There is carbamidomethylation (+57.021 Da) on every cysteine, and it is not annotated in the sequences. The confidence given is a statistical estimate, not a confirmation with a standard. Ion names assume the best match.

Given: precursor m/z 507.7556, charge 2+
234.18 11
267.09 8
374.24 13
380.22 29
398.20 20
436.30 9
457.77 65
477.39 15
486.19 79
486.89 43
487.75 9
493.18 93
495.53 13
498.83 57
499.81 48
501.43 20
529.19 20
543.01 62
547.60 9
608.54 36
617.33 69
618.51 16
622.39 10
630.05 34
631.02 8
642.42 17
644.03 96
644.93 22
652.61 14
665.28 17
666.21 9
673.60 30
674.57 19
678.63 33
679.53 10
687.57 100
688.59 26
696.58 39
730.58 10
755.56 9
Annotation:
y5	486.19
y6	617.33
y9^2	457.77
parent-18^2	498.83
b4-18	380.22
b5	529.19
b4	398.20
b7-18	665.28
y6 iso1	618.51
y7	730.58
b7-18 iso1	666.21
b3-18	267.09
Call: (+43.01)-GPSIMPGGQK
Match probability: 40%
Alternatives: something else 60%
Observed mass: 1013.497 Da

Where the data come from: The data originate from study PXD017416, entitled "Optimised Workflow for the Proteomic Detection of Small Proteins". Source organism: Bacillus subtilis subsp. subtilis str. 168. Experimental condition: strain: 168 trp+; material: cells; extract: Lys-C digest; method: LTQ Orbitrap Elite, CID. Peptides were fragmented with CID. Low-resolution MS/MS; allow 0.5 m/z on fragment masses.